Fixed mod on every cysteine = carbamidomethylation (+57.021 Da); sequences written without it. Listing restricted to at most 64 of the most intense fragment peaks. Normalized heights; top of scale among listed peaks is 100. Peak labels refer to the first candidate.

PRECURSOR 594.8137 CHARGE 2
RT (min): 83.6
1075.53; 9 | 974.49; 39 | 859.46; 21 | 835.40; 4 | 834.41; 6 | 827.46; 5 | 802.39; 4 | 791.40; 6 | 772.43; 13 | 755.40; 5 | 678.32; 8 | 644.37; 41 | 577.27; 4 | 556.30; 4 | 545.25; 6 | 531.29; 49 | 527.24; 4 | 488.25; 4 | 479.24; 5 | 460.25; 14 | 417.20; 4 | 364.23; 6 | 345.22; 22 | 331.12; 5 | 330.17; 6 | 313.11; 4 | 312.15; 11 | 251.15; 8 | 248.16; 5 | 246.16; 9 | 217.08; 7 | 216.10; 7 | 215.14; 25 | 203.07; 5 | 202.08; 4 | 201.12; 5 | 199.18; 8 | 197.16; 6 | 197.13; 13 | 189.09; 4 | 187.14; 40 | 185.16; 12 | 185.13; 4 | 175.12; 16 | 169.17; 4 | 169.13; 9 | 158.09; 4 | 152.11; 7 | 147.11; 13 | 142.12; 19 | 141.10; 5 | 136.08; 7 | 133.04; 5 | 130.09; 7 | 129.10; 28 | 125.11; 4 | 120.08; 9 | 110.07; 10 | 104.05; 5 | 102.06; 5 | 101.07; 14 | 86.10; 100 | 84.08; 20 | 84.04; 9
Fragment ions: y1 +R 175.12; y2 +A 246.16; y3 +V 345.22; y4 +D 460.25; y5 +A 531.29; y6 +I 644.37; y7 +Q 772.43; y8 +S 859.46; y9 +D 974.49; y10 +T 1075.53; b2 +LT 215.14; b3 +D 330.17; b4 +S 417.20; b5 +Q 545.25; y1-NH3 158.09; y7-NH3 755.40; y9-NH3^2 479.24; b2-H2O 197.13; b3-H2O 312.15; b5-H2O 527.24; a2 187.14; int IA 185.13; int TD-CO 189.09; int DS 203.07; int SQ 216.10; int TD 217.08; int DSQ-H2O 313.11; int DSQ 331.12; Imm-Q-NH3 84.04; Imm-L/I 86.10; Imm-Q 101.07
Call: LTDSQIADVAR
Probability: 0.99
Chemical formula: C49H85N15O19; Theoretical neutral mass: 1187.6146 Da; Precursor mass error: -1.5 ppm; Protein's organism: Homo sapiens; Precursor neutral mass: 1187.613 Da

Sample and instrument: Sample organism: Homo sapiens. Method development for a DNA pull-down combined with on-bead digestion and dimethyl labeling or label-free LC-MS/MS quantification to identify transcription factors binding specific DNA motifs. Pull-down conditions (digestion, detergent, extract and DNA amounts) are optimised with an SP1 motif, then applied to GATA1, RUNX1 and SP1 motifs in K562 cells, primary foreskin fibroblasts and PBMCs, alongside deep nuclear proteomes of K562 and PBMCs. Recorded for this sample: strain: K562; treatment: none (nuclear proteome); extract: nuclear extract, FASP digest; method: label-free, UPS2 spike-in. Ion dissociation was performed by HCD.